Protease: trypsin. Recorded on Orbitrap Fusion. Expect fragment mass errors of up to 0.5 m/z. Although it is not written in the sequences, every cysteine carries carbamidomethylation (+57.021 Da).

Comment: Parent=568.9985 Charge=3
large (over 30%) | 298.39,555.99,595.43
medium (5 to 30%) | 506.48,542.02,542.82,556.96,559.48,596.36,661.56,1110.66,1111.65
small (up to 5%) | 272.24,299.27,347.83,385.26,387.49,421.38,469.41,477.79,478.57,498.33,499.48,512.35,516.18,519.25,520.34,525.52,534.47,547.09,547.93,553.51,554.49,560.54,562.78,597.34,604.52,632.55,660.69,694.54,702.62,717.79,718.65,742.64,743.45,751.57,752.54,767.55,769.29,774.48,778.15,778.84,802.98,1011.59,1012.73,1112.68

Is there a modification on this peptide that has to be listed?
No, there is none to report.

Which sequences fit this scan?
VAHELYQLGVPIIPR
Probability: 99%

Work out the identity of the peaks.
385.26: y3
498.33: y4
595.43: y5
298.39: y5²⁺
751.57: y7
477.79: b8²⁺
1011.59: b9
1110.66: b10
555.99: b10²⁺
717.79: b13²⁺
596.36: y5 isotope
752.54: y7 isotope
1012.73: b9 isotope
1111.65: b10 isotope

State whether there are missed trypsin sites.
Zero.